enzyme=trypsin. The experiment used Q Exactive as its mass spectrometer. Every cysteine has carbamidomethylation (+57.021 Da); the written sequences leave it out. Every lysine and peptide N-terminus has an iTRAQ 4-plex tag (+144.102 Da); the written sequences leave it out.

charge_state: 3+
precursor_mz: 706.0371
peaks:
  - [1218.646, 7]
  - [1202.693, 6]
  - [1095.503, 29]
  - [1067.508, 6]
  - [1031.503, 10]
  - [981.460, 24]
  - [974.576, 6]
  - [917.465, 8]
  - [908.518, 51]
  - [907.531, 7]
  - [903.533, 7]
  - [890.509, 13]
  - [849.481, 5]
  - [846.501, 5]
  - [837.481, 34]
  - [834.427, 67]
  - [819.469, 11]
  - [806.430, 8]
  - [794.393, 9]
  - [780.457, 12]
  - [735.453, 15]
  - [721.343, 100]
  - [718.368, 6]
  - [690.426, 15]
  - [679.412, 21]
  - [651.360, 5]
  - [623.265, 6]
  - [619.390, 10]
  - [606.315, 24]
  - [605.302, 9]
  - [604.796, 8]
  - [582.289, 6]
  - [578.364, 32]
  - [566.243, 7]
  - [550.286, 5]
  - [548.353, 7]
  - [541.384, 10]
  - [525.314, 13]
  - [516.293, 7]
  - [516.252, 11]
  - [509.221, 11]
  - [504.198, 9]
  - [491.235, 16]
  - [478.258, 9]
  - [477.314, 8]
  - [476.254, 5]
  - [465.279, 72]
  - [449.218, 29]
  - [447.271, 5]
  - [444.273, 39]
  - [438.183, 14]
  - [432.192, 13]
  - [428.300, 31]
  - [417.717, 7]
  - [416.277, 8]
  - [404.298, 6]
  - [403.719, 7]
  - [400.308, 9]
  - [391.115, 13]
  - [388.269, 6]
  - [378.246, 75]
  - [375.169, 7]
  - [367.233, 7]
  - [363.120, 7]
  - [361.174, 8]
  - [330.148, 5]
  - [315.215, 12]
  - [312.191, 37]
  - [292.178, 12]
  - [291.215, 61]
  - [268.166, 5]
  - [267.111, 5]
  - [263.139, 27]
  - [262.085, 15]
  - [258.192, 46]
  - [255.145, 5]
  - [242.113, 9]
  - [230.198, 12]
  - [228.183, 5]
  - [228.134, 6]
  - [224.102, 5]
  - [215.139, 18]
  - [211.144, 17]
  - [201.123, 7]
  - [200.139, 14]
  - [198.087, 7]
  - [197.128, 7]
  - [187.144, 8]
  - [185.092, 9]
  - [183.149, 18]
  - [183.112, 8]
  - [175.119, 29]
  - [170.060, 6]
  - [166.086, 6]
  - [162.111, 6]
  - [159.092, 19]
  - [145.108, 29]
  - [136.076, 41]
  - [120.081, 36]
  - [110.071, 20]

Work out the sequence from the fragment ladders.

From precursor m/z 706.0371 and charge 3+, the neutral mass comes to 2115.089 Da.

From the C-terminus, the y series, with water plus one proton (19.018) as its origin:
y1 291.215: +272.197 = K(+144.10)
y2 378.246: +87.031 = S
y3 465.279: +87.033 = S
y4 578.364: +113.085 = L/I
y5 679.412: +101.048 = T
y6 780.457: +101.045 = T
y7 837.481: +57.024 = G
y8 908.518: +71.037 = A
Remaining mass between the last y ion and MH+: 1207.58 = a gap that this step does not resolve

b ions in order from the N-terminus, measured from a proton (1.007):
b1 292.178: +291.171 = F with the terminal +144.10
b2 478.258: +186.080 = W
b3 606.315: +128.057 = Q
b4 721.343: +115.028 = D
b5 834.427: +113.084 = L/I
b6 981.460: +147.033 = M(+15.99)
b7 1095.503: +114.043 = N

Given the precursor mass, the b ion at 1095.503 and the y ion at 908.518 break bonds that are 113.08 apart: L/I

FWQDLM(+15.99)NIAGTTLSSK, calculated mass 2115.091 Da, is the peptide that was matched. The steps do not tell L from I, so the letters chosen there are not shown by the ladders.

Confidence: firm
Assigned peaks: y1 = 291.215; y2 = 378.246; y3 = 465.279; y4 = 578.364; y5 = 679.412; y6 = 780.457; y7 = 837.481; y8 = 908.518; b1 = 292.178; b2 = 478.258; b3 = 606.315; b4 = 721.343; b5 = 834.427; b6 = 981.460; b7 = 1095.503; y3-H2O = 447.271; y7-H2O = 819.469; y8-H2O = 890.509; b6-CH4SO = 917.465; b7-CH4SO = 1031.503; a5 = 806.430; a7 = 1067.508; int. LS-H2O = 183.112; int. TL-CO = 187.144; int. TL-H2O = 197.128; int. NI-CO = 200.139; int. LS = 201.123; int. TL = 215.139; int. NI = 228.134; int. M(+15.99)N = 262.085; int. LM(+15.99)N = 375.169; immonium F = 120.081; immonium W = 159.092; whole tag = 145.108